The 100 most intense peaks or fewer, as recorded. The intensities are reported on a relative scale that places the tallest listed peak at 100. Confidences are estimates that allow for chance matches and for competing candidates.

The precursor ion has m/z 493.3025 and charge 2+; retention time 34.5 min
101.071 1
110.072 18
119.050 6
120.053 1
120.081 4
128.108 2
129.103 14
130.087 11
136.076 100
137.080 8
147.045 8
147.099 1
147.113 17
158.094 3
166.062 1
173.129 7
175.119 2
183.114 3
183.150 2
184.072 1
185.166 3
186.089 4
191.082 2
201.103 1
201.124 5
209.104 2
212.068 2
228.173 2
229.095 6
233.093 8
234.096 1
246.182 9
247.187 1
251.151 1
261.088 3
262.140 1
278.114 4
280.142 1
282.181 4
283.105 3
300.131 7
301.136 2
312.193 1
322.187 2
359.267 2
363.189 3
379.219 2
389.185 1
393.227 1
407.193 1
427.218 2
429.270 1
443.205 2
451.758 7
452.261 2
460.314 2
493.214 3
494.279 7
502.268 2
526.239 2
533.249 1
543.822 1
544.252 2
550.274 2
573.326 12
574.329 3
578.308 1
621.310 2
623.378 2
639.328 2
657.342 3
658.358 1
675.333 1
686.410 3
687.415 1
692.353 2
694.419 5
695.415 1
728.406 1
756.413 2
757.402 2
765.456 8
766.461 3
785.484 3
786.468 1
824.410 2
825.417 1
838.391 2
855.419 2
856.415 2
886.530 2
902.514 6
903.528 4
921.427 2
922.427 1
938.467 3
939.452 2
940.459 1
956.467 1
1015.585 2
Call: VTVIPITDK
Conf.: 99%
Precursor mass error: +5.0 ppm; Bonds covered: 7 of 8; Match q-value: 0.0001
Identified fragments: {"129.103": "y1-18", "130.087": "y1-17", "147.113": "y1", "173.129": "a2", "183.114": "b2-18", "201.124": "b2", "262.140": "y2", "282.181": "b3-18", "363.189": "y3", "573.326": "y5", "574.329": "y5 M+1", "686.410": "y6", "687.415": "y6 M+1", "785.484": "y7", "886.530": "y8"}
Probably co-isolated: YNNAIHAAYTIVK (3+), giving y2 246.182, b2 278.114, y3 359.267, y4 460.314, y5 623.378, y6 694.419, y7 765.456, b8 855.419, y8 902.514

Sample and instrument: Biological source: Saccharomyces cerevisiae. Sample details: material: mitochondria; genotype: fmp40 deletion; method: Orbitrap Exploris 480, DDA positive mode. Proteins were digested with trypsin. The peptide ions were fragmented by HCD.